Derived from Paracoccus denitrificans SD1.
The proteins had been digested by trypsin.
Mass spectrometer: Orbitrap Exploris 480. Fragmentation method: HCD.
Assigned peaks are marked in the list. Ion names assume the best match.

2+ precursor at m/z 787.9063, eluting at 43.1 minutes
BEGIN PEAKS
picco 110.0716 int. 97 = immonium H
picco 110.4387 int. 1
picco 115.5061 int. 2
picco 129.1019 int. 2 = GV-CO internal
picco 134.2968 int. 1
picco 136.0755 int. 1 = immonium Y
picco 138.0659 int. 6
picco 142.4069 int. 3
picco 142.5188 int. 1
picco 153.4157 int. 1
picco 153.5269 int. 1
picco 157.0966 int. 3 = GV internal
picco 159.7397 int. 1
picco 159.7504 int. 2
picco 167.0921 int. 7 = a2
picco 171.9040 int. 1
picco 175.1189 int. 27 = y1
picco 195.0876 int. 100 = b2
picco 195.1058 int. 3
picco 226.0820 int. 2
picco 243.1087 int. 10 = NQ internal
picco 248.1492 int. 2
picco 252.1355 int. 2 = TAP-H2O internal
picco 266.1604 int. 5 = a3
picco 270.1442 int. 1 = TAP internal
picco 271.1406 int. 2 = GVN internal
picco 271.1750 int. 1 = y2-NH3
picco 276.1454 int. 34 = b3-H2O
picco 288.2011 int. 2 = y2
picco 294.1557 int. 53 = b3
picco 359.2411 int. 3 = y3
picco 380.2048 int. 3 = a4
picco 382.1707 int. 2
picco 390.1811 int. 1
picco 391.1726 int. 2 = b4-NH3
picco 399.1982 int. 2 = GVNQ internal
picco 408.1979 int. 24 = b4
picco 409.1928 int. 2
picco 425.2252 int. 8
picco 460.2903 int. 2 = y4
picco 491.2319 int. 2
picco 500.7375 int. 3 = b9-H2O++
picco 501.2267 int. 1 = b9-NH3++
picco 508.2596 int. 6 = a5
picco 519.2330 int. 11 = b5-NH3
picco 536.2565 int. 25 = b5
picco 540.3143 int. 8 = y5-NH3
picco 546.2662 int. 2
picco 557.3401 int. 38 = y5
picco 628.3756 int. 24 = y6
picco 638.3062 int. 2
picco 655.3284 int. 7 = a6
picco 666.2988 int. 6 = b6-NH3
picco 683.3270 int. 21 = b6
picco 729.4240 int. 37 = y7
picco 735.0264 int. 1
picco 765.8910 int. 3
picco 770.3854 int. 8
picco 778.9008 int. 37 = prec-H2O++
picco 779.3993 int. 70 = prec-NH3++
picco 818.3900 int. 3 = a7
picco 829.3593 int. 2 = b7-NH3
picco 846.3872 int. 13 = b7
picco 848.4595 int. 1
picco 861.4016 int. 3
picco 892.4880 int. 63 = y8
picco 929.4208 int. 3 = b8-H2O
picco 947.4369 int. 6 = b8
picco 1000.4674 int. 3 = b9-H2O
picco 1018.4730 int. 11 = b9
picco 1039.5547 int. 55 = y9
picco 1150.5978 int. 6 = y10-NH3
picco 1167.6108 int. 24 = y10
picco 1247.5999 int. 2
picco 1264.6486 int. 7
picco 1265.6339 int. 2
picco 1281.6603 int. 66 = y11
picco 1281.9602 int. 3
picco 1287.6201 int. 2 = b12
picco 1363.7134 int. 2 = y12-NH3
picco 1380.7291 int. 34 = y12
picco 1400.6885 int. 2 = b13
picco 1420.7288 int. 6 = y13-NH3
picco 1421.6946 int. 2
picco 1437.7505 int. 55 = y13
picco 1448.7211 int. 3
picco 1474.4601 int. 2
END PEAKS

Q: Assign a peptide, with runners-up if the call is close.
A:
#1 HGVNQFYTAPTAIR [99%]

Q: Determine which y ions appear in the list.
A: y1, y2, y3, y4, y5, y6, y7, y8, y9, y10, y11, y12 and y13.